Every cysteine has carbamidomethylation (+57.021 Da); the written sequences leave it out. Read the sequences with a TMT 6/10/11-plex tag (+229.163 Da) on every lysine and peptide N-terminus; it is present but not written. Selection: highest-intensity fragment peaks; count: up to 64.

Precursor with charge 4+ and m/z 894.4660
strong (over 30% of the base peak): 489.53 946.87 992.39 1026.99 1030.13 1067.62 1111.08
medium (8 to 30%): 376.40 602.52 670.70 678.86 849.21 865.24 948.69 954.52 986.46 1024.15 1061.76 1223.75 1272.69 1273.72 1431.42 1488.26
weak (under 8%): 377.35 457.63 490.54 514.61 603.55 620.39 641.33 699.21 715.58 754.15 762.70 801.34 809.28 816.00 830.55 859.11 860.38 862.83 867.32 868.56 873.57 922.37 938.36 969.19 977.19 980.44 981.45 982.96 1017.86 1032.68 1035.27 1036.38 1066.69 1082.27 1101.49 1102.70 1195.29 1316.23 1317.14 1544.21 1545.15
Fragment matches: 376.40 = y1, 489.53 = y2, 602.52 = y3, 715.58 = y4, 830.55 = y5, 678.86 = y10^2, 762.70 = y12^2, 1061.76 = y17^2, 514.61 = b8^2, 670.70 = b11^2, 699.21 = b12^2, 865.24 = b16^2, 946.87 = b17^2, 1272.69 = b23^2, 1316.23 = b24^2, 377.35 = y1 M+1, 490.54 = y2 M+1, 603.55 = y3 M+1
Best candidate: RLLEGDGGPNTGGM[+15.9949]GAYCPAPQVSNDLLLK (prob. 99%)
Elemental formula: C148[13C]8H254N40[15N]2O49S2
Theoretical neutral mass: 3573.8325 Da
Precursor mass error: +0.7 ppm
Share of listed intensity explained: 27%
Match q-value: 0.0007
Protein match: Trifunctional purine biosynthetic protein adenosine-3 (GART, P22102)
Protein's organism: Homo sapiens
Residues the ladder does not order: R1-G8, P9-T11, M14-A16, P19-A20, P21-V23

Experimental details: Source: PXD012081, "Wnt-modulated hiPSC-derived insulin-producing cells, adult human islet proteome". The sample comes from Homo sapiens. Sample conditions: run type: fraction series; material: hiPSC-derived pancreatic endocrine cells and adult pancreatic islets (mixed in TMT pool); extract: basic pH reversed-phase peptide fraction. The enzyme used for digestion was trypsin. Tandem mass spectra were obtained on Orbitrap Fusion by means of CID fragmentation. Fragments were measured at unit resolution, so match them within 0.5 m/z.